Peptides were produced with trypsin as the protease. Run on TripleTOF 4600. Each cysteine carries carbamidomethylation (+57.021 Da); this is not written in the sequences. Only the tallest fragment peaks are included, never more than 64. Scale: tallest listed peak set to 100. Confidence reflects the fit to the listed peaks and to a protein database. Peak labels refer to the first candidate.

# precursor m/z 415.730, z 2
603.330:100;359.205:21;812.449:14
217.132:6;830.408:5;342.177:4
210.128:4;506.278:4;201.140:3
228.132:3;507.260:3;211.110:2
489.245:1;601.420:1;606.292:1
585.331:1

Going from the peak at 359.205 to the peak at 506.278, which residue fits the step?
The residue mass of phenylalanine (F) is 147.068, which matches the gap of 147.073.

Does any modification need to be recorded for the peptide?
The answer is no.

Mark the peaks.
[(603.330, "y5"), (359.205, "y3"), (342.177, "y3-NH3"), (506.278, "y4"), (228.132, "b2"), (211.110, "b2-NH3"), (489.245, "y4-NH3")]

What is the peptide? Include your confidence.
QVPFPSR (0.90)